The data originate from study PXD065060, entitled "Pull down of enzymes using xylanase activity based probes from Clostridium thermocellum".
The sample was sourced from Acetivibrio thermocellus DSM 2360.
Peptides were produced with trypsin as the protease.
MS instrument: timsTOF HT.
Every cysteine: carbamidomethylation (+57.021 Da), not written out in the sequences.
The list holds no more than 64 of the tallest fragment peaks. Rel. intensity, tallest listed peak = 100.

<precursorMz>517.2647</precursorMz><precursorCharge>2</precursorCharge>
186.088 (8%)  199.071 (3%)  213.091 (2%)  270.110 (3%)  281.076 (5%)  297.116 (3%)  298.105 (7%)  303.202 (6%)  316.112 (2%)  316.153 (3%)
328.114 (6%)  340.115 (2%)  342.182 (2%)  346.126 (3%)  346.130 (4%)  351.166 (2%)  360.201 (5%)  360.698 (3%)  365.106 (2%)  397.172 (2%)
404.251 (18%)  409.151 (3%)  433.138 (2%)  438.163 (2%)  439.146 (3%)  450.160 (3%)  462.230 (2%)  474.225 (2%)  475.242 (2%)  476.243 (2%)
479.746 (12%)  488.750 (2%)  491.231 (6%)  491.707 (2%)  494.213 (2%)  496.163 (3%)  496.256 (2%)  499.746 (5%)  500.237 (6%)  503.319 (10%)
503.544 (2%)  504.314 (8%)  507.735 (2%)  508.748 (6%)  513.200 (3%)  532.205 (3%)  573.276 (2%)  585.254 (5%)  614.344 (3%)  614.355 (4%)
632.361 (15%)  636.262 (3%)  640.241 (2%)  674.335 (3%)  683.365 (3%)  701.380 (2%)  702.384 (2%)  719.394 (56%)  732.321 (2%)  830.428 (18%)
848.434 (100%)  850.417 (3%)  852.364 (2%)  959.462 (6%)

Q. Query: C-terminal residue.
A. Lysine, written K.

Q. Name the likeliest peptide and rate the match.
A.
1) NAESQKQTK - 95%

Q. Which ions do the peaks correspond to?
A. {"y7": 848.434, "y6": 719.394, "y7-H2O": 830.428, "y5": 632.361, "b2": 186.088, "y4": 504.314, "b3-NH3": 298.105, "precursor-NH3²⁺": 508.748, "y6²⁺": 360.201, "y5-H2O": 614.355, "b3-H2O": 297.116, "y6-H2O": 701.380}

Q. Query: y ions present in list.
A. y4, y5, y6 and y7.

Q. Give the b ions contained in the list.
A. b2.

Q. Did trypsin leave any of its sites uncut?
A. 1; cleavage was missed after K6.